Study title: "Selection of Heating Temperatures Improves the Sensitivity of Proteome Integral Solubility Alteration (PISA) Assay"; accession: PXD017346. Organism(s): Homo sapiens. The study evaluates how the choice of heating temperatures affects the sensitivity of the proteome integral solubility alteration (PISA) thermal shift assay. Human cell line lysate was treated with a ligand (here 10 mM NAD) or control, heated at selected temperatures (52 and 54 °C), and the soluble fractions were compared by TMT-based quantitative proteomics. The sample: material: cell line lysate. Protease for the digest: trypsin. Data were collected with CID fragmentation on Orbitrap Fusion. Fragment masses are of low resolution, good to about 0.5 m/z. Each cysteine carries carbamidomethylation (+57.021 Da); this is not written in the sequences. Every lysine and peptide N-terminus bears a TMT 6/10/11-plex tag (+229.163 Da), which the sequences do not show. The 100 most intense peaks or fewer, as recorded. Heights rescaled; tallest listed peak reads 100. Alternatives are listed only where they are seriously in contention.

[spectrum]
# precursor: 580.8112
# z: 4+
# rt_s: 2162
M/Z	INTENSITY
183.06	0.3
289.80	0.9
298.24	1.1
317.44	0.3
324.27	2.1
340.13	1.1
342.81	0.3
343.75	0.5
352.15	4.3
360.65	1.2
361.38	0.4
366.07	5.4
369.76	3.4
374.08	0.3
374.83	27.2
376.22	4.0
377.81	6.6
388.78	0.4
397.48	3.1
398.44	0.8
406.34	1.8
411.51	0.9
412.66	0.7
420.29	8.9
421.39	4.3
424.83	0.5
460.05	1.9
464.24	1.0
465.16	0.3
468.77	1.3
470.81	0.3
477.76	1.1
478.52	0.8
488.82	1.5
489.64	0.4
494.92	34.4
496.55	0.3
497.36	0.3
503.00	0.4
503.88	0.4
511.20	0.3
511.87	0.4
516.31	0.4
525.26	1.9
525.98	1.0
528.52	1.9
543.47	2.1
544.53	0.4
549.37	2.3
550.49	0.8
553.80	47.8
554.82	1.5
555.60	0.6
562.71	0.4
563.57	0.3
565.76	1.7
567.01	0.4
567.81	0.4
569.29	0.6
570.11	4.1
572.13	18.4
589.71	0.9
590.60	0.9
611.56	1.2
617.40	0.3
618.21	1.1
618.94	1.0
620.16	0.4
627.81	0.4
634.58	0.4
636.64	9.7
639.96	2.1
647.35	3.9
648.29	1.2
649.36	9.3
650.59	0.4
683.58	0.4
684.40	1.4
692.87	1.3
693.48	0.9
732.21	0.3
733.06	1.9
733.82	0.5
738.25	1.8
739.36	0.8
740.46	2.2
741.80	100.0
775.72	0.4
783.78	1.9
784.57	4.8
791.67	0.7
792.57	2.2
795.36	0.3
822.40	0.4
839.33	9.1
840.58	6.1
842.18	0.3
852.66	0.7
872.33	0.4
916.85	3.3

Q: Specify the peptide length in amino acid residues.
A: 16 residues in total.

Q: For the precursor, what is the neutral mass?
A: 2319.216 Da [(m/z − 1.00728) × 4].

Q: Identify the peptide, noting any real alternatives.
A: SFNCTPIEGMLSHQLK (firm)

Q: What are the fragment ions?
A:
y1: 376.22
y4++: 377.81
b5++: 420.29
y11+++: 494.92
y7++: 543.47
y8++: 572.13
y9++: 636.64
b11++: 740.46
y11++: 741.80
b5: 839.33

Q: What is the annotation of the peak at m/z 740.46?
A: m/z 740.46 represents b11++, namely the first 11 residues (SFNCTPIEGML), charge 2+.